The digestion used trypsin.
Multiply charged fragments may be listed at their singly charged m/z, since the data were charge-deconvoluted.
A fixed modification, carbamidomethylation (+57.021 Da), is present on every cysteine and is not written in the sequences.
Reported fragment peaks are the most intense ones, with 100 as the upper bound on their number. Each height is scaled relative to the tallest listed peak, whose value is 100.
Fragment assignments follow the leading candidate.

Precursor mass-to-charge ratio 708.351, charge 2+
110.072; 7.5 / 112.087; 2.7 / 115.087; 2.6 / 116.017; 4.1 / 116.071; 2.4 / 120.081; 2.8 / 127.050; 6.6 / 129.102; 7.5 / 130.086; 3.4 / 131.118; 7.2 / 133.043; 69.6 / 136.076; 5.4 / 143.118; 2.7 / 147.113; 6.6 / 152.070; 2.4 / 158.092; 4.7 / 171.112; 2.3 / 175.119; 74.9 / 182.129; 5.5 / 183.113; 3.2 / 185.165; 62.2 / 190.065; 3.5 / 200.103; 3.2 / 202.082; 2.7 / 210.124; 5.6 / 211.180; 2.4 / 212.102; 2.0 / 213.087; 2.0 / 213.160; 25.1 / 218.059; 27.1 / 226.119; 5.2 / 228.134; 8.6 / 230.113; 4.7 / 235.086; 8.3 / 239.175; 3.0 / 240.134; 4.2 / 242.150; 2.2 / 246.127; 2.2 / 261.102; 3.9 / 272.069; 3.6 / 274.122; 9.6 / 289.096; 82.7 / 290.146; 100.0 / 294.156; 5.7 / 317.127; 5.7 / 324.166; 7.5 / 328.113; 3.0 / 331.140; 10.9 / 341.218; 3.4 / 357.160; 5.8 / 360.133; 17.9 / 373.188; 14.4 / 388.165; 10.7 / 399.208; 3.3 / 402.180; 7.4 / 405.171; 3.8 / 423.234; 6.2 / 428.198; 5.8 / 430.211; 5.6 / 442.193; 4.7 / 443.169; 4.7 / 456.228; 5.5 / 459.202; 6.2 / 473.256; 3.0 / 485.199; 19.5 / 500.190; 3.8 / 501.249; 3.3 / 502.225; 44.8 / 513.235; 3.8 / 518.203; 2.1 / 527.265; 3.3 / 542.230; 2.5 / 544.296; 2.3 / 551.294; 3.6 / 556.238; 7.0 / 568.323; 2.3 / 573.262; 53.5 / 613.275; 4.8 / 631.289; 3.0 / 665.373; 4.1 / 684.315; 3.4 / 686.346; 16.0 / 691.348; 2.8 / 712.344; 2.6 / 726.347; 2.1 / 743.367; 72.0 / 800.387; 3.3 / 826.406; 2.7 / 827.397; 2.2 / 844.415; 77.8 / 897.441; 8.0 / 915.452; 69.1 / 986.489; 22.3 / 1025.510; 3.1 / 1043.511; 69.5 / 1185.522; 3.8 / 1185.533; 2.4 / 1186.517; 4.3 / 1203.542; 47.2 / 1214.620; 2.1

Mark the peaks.
- 112.087: R-NH3 immonium
- 133.043: C(cam) immonium
- 143.118: GI-CO internal
- 158.092: y1-NH3+
- 171.112: GI internal
- 175.119: y1+
- 185.165: a2+
- 190.065: CG-CO internal
- 200.103: GAA internal
- 212.102: ATG-H2O internal
- 213.087: PD internal
- 213.160: b2+
- 218.059: CG internal
- 230.113: ATG internal
- 242.150: GIA internal
- 246.127: LC-CO internal
- 274.122: LC internal
- 289.096: CGA internal
- 290.146: y2+
- 328.113: PDD internal
- 331.140: LCG internal
- 360.133: CGAA internal
- 373.188: b3+
- 402.180: LCGA internal
- 405.171: y3+
- 430.211: b4+
- 473.256: a5+
- 485.199: y4-NH3+
- 501.249: b5+
- 502.225: y4+
- 556.238: y5-NH3+
- 573.262: y5+
- 686.346: y6+
- 712.344: b8-H2O+
- 726.347: y7-NH3+
- 743.367: y7+
- 826.406: y8-H2O+
- 844.415: y8+
- 897.441: y9-H2O+
- 915.452: y9+
- 986.489: y10+
- 1043.511: y11+
- 1185.533: y12-H2O+
- 1186.517: y12-NH3+
- 1203.542: y12+

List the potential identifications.
VLCGAATGIAPDDR (confidence 0.99)

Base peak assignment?
m/z 290.146 is labelled y2+, which refers to the last 2 residues (DR), charge 1+.

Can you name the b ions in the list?
b2, b3, b4 and b5.

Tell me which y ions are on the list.
y1, y2, y3, y4, y5, y6, y7, y8, y9, y10, y11 and y12.